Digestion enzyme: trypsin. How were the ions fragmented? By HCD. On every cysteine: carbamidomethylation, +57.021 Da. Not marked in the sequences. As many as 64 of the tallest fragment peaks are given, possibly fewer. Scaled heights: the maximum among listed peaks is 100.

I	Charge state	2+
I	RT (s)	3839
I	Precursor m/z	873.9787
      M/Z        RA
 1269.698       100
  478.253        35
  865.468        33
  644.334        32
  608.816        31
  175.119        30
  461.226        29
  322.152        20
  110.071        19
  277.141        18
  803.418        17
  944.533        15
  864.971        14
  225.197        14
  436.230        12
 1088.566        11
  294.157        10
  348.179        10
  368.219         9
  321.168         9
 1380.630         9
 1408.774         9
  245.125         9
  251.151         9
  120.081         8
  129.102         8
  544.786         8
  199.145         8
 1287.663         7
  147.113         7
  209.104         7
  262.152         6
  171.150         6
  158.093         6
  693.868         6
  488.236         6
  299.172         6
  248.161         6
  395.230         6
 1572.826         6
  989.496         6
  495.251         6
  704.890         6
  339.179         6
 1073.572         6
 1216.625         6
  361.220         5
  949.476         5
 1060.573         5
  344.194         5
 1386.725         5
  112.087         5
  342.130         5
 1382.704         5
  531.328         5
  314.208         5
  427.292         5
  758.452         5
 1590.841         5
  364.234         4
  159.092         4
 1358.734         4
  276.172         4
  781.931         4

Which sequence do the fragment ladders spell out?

Precursor m/z 873.9787 at 2+ works out to 1745.943 Da neutral mass.

y-ion ladder, read starting at the C-terminus, from H2O plus a proton (19.018):
y1 175.119: +156.101 = R
y2 262.152: +87.033 = S
y3 361.220: +99.068 = V
y5 531.328: +170.108 = a gap that fits A + V, or G + L/I (order open)
y7 758.452: +227.124 = a gap that fits A + R, or L/I + N, or Q + V (order open)
y8 944.533: +186.081 = W
y9 1073.572: +129.039 = E
y11 1269.698: +196.126 = a gap that fits P + V (order open)
Difference between MH+ and the last y ion: 477.25 = a gap, left open

Reading the b ions from the N-terminus, with a proton (1.007) as the start:
b(n) 322.152: +321.145 = a gap, left open
b(n) 478.253: +156.101 = R
b(n) 803.418: +325.165 = a gap, left open
b(n) 989.496: +186.078 = W
b(n) 1088.566: +99.070 = V
b(n) 1216.625: +128.059 = Q
b(n) 1287.663: +71.038 = A
b(n) 1386.725: +99.062 = V
b(n) 1572.826: +186.101 = a gap that fits S + V (order open)
From the last b ion up to MH+ less water: 156.11 = R

These steps get as far as [321.145]R[196.126]EWVQAVVSR, leaving the gaps open.

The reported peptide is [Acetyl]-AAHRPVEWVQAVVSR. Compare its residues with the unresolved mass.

Gap 321.145 -> [Acetyl]-AAH (321.144)
Gap 196.126 -> PV (196.121)
The peptide's calculated mass is 1745.933 Da.

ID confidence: very strong
Fragment assignments: y11 1269.698, b4 478.253, parent-NH3^2+ 865.468, b11^2+ 644.334, b10^2+ 608.816, y1 175.119, b4-NH3 461.226, b3 322.152, immonium H 110.071, b7 803.418, y8 944.533, parent-H2O^2+ 864.971, b9 1088.566, a3 294.157, y12-NH3 1408.774, y2-NH3 245.125, b9^2+ 544.786, internal-VV 199.145, b11 1287.663, internal-AH 209.104, y2 262.152, internal-VV-CO 171.150, y1-NH3 158.093, b12^2+ 693.868, internal-VQA 299.172, b14 1572.826, b8 989.496, b8^2+ 495.251, y12-NH3^2+ 704.890, y9 1073.572, b10 1216.625, y3 361.220, a9 1060.573, y3-NH3 344.194, b12 1386.725, immonium R-NH3 112.087, y5 531.328, y7 758.452, immonium W 159.092, a12 1358.734, y13^2+ 781.931